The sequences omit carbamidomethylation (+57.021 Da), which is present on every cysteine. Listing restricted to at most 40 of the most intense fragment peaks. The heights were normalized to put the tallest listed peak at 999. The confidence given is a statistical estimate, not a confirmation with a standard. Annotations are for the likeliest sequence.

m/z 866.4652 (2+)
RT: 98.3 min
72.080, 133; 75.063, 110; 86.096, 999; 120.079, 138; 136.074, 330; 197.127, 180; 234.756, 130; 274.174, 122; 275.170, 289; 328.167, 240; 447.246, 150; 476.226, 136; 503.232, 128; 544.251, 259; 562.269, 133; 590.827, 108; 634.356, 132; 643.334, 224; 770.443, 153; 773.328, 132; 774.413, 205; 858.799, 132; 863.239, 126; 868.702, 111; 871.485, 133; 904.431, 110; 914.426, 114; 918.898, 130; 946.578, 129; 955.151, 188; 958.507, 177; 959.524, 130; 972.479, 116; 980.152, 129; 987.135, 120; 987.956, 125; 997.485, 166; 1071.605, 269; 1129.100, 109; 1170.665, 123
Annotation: {"y3+ +AGK": 275.170, "y8+": 770.443, "y9+ +T": 871.485, "y10+ +S": 958.507, "y11+ +I": 1071.605, "y12+ +V": 1170.665, "b2+ +[+26.0157]-LG": 197.127, "b3+ +M": 328.167, "b5+ +FS": 562.269, "b7+ +VI": 774.413, "b5-H2O+": 544.251, "b6-H2O+": 643.334, "imm. V": 72.080, "imm. L/I": 86.096, "imm. F": 120.079}
Top candidate: [+26.0157]-LGMFSVISTPAVEVAGK - fairly confident, 85%
Modified residues: an acetaldehyde adduct on the N-terminus
Explained intensity: 52%
Protein match: Lipoprotein (HFX_1766, I3R5G1)
Taxon: Haloferax mediterranei
Observed mass: 1730.916 Da

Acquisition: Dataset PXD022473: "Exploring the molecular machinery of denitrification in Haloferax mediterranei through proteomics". The biological source of the sample is Haloferax mediterranei ATCC 33500. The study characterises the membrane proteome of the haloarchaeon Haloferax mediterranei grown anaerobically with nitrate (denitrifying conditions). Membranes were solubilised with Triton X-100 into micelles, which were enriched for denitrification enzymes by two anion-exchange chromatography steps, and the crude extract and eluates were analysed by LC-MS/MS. Conditions of this sample: strain: R-4 (ATCC 33500); material: membrane fraction (detergent micelles); genotype: wild type; treatment: anaerobic with 50 mM nitrate (denitrifying); time: 6 days anaerobic incubation; medium: 20% salt water with 0.5% yeast extract; extract: Triton X-100 solubilised membrane proteins; method: reversed-phase peptide LC, positive ESI QTOF, Auto MS/MS. Protease used: trypsin. For these spectra the fragmentation method was CID.